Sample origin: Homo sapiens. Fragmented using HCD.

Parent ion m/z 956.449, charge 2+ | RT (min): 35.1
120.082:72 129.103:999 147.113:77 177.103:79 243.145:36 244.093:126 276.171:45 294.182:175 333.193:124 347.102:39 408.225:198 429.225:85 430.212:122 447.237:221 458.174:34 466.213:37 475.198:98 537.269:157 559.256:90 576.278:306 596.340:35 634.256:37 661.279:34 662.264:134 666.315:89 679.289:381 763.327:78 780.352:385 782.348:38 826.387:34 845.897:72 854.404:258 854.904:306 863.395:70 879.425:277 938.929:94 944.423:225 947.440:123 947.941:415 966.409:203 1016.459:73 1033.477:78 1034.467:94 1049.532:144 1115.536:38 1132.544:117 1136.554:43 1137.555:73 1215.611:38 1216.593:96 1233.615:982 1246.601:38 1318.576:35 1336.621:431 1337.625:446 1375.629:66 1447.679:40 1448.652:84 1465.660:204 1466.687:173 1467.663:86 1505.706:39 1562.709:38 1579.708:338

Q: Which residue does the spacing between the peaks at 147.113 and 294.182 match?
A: The gap comes to 147.069. The residue that fits is phenylalanine (F), residue mass 147.068.

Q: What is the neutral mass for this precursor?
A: Mass (neutral) 1910.883 Da, computed as (m/z − 1.00728) × 2.

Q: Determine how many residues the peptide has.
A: Residue count: 16.

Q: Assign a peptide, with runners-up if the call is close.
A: FKNEC(cam)PSGIVNEENFK
Probability correct: 95%
Other possibilities: KFNEC(cam)PSGIVNEENFK 5%

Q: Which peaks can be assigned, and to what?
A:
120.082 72 immonium F
129.103 999 y1-H2O
147.113 77 y1
177.103 79 unknown
243.145 36 KN internal
244.093 126 NE internal
276.171 45 b2
294.182 175 y2
333.193 124 unknown
347.102 39 unknown
408.225 198 y3
429.225 85 unknown
430.212 122 unknown
447.237 221 unknown
458.174 34 unknown
466.213 37 unknown
475.198 98 unknown
537.269 157 y4
559.256 90 unknown
576.278 306 unknown
596.340 35 unknown
634.256 37 unknown
661.279 34 b5-H2O
662.264 134 b5-NH3
666.315 89 y5
679.289 381 b5
763.327 78 y6-NH3
780.352 385 y6
782.348 38 unknown
826.387 34 unknown
845.897 72 unknown
854.404 258 unknown
854.904 306 unknown
863.395 70 unknown
879.425 277 y7
938.929 94 unknown
944.423 225 unknown
947.440 123 precursor-H2O++
947.941 415 precursor-NH3++
966.409 203 unknown
1016.459 73 b9-NH3
1033.477 78 b9
1034.467 94 unknown
1049.532 144 y9
1115.536 38 b10-NH3
1132.544 117 b10
1136.554 43 y10
1137.555 73 unknown
1215.611 38 y11-H2O
1216.593 96 y11-NH3
1233.615 982 y11
1246.601 38 b11
1318.576 35 unknown
1336.621 431 unknown
1337.625 446 unknown
1375.629 66 b12
1447.679 40 unknown
1448.652 84 unknown
1465.660 204 unknown
1466.687 173 unknown
1467.663 86 unknown
1505.706 39 unknown
1562.709 38 unknown
1579.708 338 unknown

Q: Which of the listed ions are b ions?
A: b2, b5, b9, b10, b11 and b12.